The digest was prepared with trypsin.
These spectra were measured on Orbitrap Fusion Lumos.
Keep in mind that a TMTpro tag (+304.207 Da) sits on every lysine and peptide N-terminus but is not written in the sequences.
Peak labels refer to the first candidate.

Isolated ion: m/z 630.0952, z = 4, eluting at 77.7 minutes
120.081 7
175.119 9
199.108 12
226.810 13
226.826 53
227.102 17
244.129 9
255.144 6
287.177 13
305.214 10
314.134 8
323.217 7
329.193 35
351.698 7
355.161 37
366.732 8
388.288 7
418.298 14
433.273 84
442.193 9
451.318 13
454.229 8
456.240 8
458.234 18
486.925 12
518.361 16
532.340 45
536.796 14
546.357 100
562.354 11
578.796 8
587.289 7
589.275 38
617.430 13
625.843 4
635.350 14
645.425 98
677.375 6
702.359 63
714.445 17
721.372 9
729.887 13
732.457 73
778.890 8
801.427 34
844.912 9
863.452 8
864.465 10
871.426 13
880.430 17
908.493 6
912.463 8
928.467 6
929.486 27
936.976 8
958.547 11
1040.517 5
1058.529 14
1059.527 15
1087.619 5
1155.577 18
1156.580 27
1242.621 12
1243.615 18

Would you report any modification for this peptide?
No reportable modification.

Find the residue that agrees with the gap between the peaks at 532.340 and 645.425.
Gap: 113.085 | Match: leucine or isoleucine (L/I) | Residue mass: 113.084

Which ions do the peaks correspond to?
y(1) = 175.119 | y(4)^2 = 287.177 | y(5)^2 = 351.698 | y(8)^2 = 536.796 | y(12)^2 = 729.887 | y(12)^3 = 486.925 | y(14)^2 = 844.912 | y(15)^2 = 880.430 | y(15)^3 = 587.289 | y(16)^2 = 936.976 | b(1) = 418.298 | b(2) = 532.340 | b(3) = 645.425 | b(14)^2 = 908.493 | y(12)-NH3^2 = 721.372 | y(13)-NH3^2 = 778.890 | y(15)-H2O^2 = 871.426 | y(16)-NH3^2 = 928.467 | a(3) = 617.430 | precursor-NH3^4 = 625.843 | cleaved tag = 305.214

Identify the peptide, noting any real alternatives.
LNLLADDSLADRVDEIRER
How sure: 99%
Other candidates: none in contention
Another precursor seems to contribute: QIVSPEQVLMEGPR, charge 3, m/z 629.68; its peaks: y(3) = 329.193 | y(4) = 458.234 | b(2) = 546.357 | y(5) = 589.275 | y(6) = 702.359 | b(4) = 732.457 | y(7) = 801.427 | y(8) = 929.486 | b(6) = 958.547 | y(9) = 1058.529 | y(10) = 1155.577 | y(11) = 1242.621